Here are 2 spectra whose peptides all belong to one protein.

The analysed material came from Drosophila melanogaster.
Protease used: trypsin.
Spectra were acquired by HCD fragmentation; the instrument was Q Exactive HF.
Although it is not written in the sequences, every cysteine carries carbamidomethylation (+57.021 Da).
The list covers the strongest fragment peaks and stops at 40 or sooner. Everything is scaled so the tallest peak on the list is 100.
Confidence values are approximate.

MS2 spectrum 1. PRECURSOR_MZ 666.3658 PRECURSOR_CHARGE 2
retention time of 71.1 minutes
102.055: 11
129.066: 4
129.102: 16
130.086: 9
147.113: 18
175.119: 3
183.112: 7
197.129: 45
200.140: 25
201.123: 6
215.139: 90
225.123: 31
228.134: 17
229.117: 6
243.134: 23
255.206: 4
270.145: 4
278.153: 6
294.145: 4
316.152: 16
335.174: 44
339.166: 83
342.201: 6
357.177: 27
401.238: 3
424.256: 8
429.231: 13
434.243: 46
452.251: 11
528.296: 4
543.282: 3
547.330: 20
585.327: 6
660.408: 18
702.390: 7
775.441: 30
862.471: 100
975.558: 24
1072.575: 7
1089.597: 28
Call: ELNLSDIIVGMK
Assignment confidence: 0.99
Assignments: a1 102.06 | y1-H2O 129.10 | y1-NH3 130.09 | y1 147.11 | internal-LS-H2O 183.11 | internal-LN-CO 200.14 | internal-LS 201.12 | a2 215.14 | b2-H2O 225.12 | internal-LN 228.13 | internal-DI 229.12 | b2 243.13 | y2 278.15 | internal-LSD 316.15 | y3 335.17 | b3-H2O 339.17 | internal-DII 342.20 | b3 357.18 | internal-LSDI 429.23 | y4 434.24 | b4-H2O 452.25 | y5 547.33 | y6 660.41 | y7 775.44 | y8 862.47 | y9 975.56 | y10-NH3 1072.58 | y10 1089.60

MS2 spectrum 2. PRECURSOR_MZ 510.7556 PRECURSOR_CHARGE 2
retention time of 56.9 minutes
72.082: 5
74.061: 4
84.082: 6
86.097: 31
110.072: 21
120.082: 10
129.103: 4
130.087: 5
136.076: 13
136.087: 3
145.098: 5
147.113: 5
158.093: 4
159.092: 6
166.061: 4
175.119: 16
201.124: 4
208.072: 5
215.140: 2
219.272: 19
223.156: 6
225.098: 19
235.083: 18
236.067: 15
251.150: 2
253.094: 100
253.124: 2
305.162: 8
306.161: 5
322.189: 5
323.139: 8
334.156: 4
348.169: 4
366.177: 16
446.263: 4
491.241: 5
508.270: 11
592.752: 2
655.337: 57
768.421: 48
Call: DHIFWFR
Assignment confidence: 0.99
Assignments: imm(L/I) 86.10 | imm(H) 110.07 | imm(F) 120.08 | y1-NH3 158.09 | imm(W) 159.09 | y1 175.12 | internal-HI-CO 223.16 | a2 225.10 | b2-H2O 235.08 | internal-HI 251.15 | b2 253.09 | y2-NH3 305.16 | internal-FW-CO 306.16 | y2 322.19 | internal-FW 334.16 | b3-H2O 348.17 | b3 366.18 | y3-NH3 491.24 | y3 508.27 | y4 655.34 | y5 768.42

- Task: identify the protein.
  Small ribosomal subunit protein mS31 (mRpS31, Q95S88).

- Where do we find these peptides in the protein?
  ELNLSDIIVGMK (161-172), DHIFWFR (346-352).

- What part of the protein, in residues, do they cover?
  The peptides cover 19 of the 376 residues, i.e. 5%.